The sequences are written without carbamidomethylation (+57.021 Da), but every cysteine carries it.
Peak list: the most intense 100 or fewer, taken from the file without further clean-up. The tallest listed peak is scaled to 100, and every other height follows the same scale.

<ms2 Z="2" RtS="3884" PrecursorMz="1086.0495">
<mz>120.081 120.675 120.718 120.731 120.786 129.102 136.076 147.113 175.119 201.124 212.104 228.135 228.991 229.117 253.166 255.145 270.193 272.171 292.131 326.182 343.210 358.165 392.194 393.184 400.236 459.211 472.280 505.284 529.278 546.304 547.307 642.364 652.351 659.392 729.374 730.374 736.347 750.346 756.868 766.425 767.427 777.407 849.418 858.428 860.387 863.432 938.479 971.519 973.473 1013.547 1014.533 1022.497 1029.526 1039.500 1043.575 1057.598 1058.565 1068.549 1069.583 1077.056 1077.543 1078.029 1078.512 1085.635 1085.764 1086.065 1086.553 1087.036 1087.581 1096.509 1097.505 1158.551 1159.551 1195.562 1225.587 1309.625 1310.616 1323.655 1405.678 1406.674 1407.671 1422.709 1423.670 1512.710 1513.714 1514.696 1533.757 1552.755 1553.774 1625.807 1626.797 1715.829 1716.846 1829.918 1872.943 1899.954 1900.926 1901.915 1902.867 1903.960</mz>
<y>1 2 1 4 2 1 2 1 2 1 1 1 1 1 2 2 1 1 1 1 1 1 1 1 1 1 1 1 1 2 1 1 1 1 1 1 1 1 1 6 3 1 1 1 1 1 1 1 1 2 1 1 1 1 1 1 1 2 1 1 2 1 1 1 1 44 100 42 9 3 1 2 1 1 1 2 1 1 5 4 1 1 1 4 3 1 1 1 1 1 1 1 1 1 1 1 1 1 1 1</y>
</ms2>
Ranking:
1. LRFELPQEGYGDFYIAPR [high, 99%]
Formula: C102H147N25O28; Intensity explained: 19%; Backbone bonds with an ion: 12 of 17; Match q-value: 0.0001; Residues the ladder does not order: F3-E4, P6-E8, G9-Y10, G11-D12
Fragment assignments: 120.081 (imm. F), 136.076 (imm. Y), 175.119 (y1), 253.166 (b2-NH3), 255.145 (y2-NH3), 270.193 (b2), 272.171 (y2), 326.182 (y3-NH3), 343.210 (y3), 400.236 (b3-NH3), 529.278 (b4-NH3), 546.304 (b4), 547.307 (b4 isotope), 642.364 (b5-NH3), 659.392 (b5), 756.868 (y13(2+)), 766.425 (y6), 767.427 (y6 isotope), 849.418 (b14-H2O(2+)), 858.428 (b14(2+)), 863.432 (y7-H2O), 938.479 (y8), 1013.547 (b8), 1029.526 (y17(2+)), 1077.056 (parent-H2O(2+)), 1077.543 (parent-NH3(2+)), 1158.551 (y10), 1159.551 (y10 isotope), 1405.678 (b12), 1406.674 (b12 isotope), 1407.671 (b12 2nd isotope), 1512.710 (y13), 1513.714 (y13 isotope), 1552.755 (b13), 1625.807 (y14), 1626.797 (y14 isotope), 1715.829 (b14), 1716.846 (b14 isotope), 1899.954 (b16)
Likely interfering peptide: VEETYQLNVGGNTDFLNMK, 2+, precursor 1086.52. Ions: 147.113 (y1), 358.165 (b3), 459.211 (b4), 505.284 (y4), 652.351 (y5), 1039.500 (y9), 1096.509 (y10), 1309.625 (y12), 1422.709 (y13)

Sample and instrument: Experimental condition: organism: Metallosphaera javensis; material: whole cells; treatment: none (host monoculture). Proteins were proteolysed with trypsin. Fragmentation by HCD; spectra measured on Orbitrap Exploris 480.